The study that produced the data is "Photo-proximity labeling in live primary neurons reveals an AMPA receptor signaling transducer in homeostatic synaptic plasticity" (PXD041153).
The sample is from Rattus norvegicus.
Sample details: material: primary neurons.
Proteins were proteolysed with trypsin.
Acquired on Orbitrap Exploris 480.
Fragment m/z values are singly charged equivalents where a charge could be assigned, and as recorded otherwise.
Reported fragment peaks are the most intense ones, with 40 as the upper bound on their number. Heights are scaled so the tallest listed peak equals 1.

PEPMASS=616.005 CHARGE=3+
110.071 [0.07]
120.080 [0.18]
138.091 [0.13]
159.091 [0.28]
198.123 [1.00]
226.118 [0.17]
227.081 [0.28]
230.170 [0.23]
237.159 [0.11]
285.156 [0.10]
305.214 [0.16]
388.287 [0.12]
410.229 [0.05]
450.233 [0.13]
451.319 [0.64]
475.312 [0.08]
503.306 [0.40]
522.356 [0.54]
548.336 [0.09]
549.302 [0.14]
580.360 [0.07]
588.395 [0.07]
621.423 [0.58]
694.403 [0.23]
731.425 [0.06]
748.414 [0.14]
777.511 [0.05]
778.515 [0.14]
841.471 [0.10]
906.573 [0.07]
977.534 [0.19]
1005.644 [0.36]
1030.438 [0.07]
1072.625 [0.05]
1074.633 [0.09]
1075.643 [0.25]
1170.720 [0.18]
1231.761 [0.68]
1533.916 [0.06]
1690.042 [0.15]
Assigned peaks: 451.319 [y1 +K(tmtpro)]; 580.360 [y2 +E]; 694.403 [y3 +N]; 841.471 [y4 +F]; 548.336 [b2 +K(tmtpro)D]; 748.414 [b4 +AE]; 410.229 [b5^2+ +A]; 120.080 [Imm-F]; 159.091 [Imm-W]; 305.214 [tag ion]
Best candidate: K(tmtpro)DAEAWFNEK(tmtpro)
Reliability: 0.75
Lower-ranked matches: (tmtpro)-KDAEAWFNEK(tmtpro) 0.20
Same sequence; the site is what is uncertain.
Observed mass: 1844.993 Da